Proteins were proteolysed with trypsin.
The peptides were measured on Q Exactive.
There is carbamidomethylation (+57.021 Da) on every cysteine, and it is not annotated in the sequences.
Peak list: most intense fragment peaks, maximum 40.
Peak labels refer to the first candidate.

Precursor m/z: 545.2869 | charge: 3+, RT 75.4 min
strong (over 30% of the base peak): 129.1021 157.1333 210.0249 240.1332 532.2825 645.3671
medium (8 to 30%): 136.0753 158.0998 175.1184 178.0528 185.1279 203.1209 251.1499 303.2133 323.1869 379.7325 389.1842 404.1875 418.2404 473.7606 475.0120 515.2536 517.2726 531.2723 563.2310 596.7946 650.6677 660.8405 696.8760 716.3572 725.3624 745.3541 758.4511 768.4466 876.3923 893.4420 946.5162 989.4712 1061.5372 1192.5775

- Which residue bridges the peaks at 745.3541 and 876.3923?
  The gap amounts to 131.0382; the matching residue is methionine (M) at residue mass 131.0405.

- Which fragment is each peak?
  303.2133  y2 +RK
418.2404  y3 +D
532.2825  y4 +N
645.3671  y5 +L
323.1869  y5²⁺
758.4511  y6 +L
379.7325  y6²⁺
946.5162  y8 +GM
473.7606  y8²⁺
1061.5372  y9 +N[Deamidated]
531.2723  y9²⁺
1192.5775  y10 +M
596.7946  y10²⁺
660.8405  y11²⁺ +K
725.3624  y12²⁺ +E
185.1279  b2 +AI
745.3541  b7
876.3923  b8 +M
989.4712  b9 +L
129.1021  y1-H2O
515.2536  y4-NH3
716.3572  y12-H2O²⁺
157.1333  a2
389.1842  internal-EKM

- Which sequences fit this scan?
  1. AIEKMN[Deamidated]GMLLNDRK | 99%

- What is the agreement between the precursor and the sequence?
  Expected m/z 545.2849; deviation +3.7 ppm.

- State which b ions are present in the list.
  b2, b7, b8 and b9.

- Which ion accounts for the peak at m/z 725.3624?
  m/z 725.3624: y12²⁺, the last 12 residues (EKMNGMLLNDRK), charge 2+.